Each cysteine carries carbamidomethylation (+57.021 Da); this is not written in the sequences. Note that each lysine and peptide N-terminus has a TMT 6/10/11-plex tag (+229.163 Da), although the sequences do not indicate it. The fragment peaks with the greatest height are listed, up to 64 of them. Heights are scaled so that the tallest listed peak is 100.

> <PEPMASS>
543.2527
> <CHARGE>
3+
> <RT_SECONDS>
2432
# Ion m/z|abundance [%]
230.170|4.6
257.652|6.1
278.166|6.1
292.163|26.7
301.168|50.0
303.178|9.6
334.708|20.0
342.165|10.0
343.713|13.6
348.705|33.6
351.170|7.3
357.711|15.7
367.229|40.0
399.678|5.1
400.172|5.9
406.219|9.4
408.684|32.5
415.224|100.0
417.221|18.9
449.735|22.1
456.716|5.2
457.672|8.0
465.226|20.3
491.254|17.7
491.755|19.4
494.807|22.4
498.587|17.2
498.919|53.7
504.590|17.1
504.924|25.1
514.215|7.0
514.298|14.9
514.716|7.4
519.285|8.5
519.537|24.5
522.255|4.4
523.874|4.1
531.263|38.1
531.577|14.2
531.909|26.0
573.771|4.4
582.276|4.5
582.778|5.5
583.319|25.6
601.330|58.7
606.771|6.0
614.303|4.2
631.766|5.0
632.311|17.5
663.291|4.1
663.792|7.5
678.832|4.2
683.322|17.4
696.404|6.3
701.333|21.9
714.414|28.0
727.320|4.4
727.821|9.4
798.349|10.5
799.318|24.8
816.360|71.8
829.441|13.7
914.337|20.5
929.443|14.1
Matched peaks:
b5^2: 415.224
y7-98: 816.360
b3: 601.330
b3^2: 301.168
b1: 367.229
y4: 531.263
b4-18^2: 348.705
y7-98^2: 408.684
b4: 714.414
b3-18^2: 292.163
b3-18: 583.319
b6-98^2: 449.735
y6-98: 701.333
y7: 914.337
y8-98^2: 465.226
y3: 417.221
y5: 632.311
b4^2: 357.711
b2: 514.298
y8-98: 929.443
b5: 829.441
y2: 303.178
b5-18^2: 406.219
y7^2: 457.672
y8^2 M+1: 514.716
y6-98^2: 351.170
y8^2: 514.215
b4-18: 696.404
b2^2: 257.652
y10-98^2 M+1: 582.778
intact tag: 230.170
y10-98^2: 582.276
b10^2: 727.320
y5-18: 614.303
b9^2: 663.291
Leading candidate: HFSIDS[Phospho]TNNQR [0.98]
Error: +0.5 ppm
Matched intensity: 65%
Cleavages seen: 10 of 10
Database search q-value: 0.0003
Protein match: Transcription elongation factor SPT5, putative (PF3D7_0610900, C6KSV4)
Species: Plasmodium falciparum
Neutral mass: 1626.736 Da

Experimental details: Taxonomy: Plasmodium falciparum 3D7. Sample conditions: strain: 3D7 DiCre PP7-HA:loxP; material: schizonts (saponin-lysed parasite pellet); medium: RPMI 1640 with Albumax II in human erythrocytes; extract: SMOAC phosphopeptide enrichment, basic reversed-phase fractionation; tmt channels: vehicle (DMSO) vs rapamycin-induced PP7 disruption, 5 each; fraction: fraction 4. The peptides come from proteins digested with trypsin. These are CID spectra acquired on Orbitrap Eclipse.